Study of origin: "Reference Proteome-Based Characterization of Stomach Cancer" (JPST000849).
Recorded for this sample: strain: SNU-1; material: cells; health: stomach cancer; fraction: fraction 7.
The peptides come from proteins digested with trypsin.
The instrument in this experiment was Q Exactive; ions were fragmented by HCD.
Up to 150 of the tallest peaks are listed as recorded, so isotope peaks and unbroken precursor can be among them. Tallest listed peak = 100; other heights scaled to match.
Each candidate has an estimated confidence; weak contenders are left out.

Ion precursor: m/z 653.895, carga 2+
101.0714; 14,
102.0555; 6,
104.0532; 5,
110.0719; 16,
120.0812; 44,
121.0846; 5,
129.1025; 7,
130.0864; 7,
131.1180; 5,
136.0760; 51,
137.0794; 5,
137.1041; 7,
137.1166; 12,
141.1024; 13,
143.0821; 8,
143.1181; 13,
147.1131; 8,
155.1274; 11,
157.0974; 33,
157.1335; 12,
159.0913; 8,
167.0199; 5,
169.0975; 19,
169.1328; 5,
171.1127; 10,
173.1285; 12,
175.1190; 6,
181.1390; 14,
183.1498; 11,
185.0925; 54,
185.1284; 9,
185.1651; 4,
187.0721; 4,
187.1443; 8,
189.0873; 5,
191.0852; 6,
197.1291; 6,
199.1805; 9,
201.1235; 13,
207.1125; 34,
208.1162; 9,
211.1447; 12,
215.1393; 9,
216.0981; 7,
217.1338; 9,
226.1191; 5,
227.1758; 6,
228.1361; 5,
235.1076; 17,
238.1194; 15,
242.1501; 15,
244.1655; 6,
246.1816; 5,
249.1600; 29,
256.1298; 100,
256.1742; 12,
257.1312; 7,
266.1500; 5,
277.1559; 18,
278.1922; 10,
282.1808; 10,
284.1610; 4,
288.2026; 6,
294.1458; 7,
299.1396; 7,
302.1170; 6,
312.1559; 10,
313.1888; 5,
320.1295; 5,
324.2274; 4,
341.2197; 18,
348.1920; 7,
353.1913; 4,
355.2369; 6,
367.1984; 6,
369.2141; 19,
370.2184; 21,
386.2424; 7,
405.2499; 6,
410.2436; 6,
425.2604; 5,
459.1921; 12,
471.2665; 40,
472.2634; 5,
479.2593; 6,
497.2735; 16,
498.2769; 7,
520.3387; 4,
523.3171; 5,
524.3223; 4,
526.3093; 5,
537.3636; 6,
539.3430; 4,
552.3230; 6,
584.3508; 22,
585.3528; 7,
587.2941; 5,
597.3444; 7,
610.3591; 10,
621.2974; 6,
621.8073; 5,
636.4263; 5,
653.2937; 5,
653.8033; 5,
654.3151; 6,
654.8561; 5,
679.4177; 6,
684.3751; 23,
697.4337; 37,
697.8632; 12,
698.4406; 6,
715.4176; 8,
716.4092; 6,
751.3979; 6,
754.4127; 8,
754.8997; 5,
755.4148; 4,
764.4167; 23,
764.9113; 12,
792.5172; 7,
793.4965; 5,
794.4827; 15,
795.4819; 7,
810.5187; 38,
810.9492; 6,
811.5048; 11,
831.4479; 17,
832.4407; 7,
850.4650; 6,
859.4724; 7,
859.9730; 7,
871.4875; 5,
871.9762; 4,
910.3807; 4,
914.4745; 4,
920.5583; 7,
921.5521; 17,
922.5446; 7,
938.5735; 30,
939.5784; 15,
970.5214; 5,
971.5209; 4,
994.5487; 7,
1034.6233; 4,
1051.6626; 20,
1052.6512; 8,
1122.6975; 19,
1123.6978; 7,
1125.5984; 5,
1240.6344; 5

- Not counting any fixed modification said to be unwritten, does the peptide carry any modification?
  Yes, it carries a heavy SILAC label on K12.

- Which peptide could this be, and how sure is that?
  SPALQILLTNTK[+8.0142]
Conf.: high
Competing matches: -

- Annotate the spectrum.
  101.0714 (Q immonium), 137.1166 (y1-H2O), 155.1274 (y1), 157.0974 (a2), 185.0925 (b2), 228.1361 (a3), 238.1194 (b3-H2O), 256.1298 (b3), 256.1742 (y2), 257.1312 (b3 isotope), 282.1808 (PAL internal), 313.1888 (ALQ internal), 341.2197 (a4), 353.1913 (y3-NH3), 355.2369 (LQI internal), 369.2141 (b4), 370.2184 (y3), 410.2436 (PALQ internal), 471.2665 (y4), 479.2593 (b5-H2O), 497.2735 (b5), 498.2769 (b5 isotope), 584.3508 (y5), 585.3528 (y5 isotope), 610.3591 (b6), 679.4177 (y6-H2O), 697.4337 (y6), 698.4406 (y6 isotope), 793.4965 (y7-NH3), 810.5187 (y7), 921.5521 (y8-NH3), 938.5735 (y8), 939.5784 (y8 isotope), 1051.6626 (y9), 1122.6975 (y10), 1123.6978 (y10 isotope)